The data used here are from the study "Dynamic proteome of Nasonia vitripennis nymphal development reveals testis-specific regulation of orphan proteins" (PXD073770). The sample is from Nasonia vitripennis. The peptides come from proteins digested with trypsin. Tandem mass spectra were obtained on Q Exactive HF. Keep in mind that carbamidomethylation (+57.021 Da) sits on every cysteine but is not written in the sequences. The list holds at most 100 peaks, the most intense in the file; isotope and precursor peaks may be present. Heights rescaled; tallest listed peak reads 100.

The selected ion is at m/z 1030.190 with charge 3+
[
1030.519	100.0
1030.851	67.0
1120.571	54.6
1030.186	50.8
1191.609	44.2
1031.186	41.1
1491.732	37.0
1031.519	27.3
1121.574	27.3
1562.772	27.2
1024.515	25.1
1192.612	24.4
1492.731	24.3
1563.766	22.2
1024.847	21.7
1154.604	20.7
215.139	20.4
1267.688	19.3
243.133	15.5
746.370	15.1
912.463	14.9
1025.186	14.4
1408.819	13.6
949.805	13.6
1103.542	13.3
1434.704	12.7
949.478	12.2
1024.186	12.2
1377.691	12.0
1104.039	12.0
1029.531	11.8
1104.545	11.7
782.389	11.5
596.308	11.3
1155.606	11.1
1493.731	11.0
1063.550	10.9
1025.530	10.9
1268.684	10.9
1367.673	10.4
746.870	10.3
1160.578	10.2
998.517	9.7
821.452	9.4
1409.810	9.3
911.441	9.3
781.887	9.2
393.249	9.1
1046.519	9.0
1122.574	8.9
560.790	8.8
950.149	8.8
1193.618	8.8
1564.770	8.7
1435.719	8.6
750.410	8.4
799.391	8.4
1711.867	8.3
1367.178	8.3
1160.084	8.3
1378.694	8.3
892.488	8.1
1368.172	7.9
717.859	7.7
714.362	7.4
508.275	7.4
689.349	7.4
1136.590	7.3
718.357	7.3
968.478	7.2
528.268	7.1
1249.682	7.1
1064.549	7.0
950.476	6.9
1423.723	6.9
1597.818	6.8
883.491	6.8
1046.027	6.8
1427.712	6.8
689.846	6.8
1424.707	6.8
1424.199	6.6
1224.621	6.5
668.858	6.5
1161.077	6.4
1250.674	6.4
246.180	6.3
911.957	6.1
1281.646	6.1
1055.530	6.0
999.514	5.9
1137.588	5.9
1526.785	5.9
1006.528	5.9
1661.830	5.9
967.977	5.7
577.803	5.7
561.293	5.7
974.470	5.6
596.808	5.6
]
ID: EILGDNKLDGVICVAGGWAGGNAANKDFVK (confident, 99%)
Explained intensity: 86% | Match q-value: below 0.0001 | Species: Nasonia vitripennis | Observed mass: 3087.548 Da | Residues whose order the peaks leave open: E1-I2, G4-D5, N6-K7, N25-K26, V29-K30
Marked peaks: 246.180 y2; 393.249 y3; 508.275 y4; 750.410 y6; 821.452 y7; 892.488 y8; 1006.528 y9; 1063.550 y10; 1120.571 y11; 560.790 y11++; 1191.609 y12; 596.308 y12++; 1377.691 y13; 689.349 y13++; 1434.704 y14; 717.859 y14++; 1491.732 y15; 746.370 y15++; 1562.772 y16; 781.887 y16++; 1661.830 y17; 911.441 y18++; 967.977 y19++; 1046.027 y21++; 1103.542 y22++; 1160.084 y23++; 1367.178 y27++; 1423.723 y28++; 243.133 b2; 528.268 b5; 883.491 b8; 998.517 b9; 1055.530 b10; 1154.604 b11; 577.803 b11++; 1267.688 b12; 1427.712 b13; 714.362 b13++; 1526.785 b14; 1597.818 b15; 1711.867 b17; 949.478 b18++; 1136.590 b11-H2O; 1249.682 b12-H2O; 215.139 a2; 1024.186 parent-H2O+++; 1024.515 parent-NH3+++; 1030.186 parent+++; 561.293 y11++ M+1; 596.808 y12++ M+1; 689.846 y13++ M+1; 718.357 y14++ M+1; 746.870 y15++ M+1; 782.389 y16++ M+1; 968.478 y19++ M+1; 999.514 b9 M+1; 1024.847 parent-NH3+++ M+1; 1025.186 parent-NH3+++ M+2; 1030.519 parent+++ M+1; 1030.851 parent+++ M+2; 1031.186 parent+++ M+3; 1064.549 y10 M+1; 1104.039 y22++ M+1; 1104.545 y22++ M+2; 1121.574 y11 M+1; 1122.574 y11 M+2; 1137.588 b11-H2O M+1; 1155.606 b11 M+1; 1160.578 y23++ M+1; 1161.077 y23++ M+2; 1192.612 y12 M+1; 1193.618 y12 M+2; 1268.684 b12 M+1; 1367.673 y27++ M+1; 1368.172 y27++ M+2; 1378.694 y13 M+1; 1492.731 y15 M+1; 1493.731 y15 M+2; 1563.766 y16 M+1; 1564.770 y16 M+2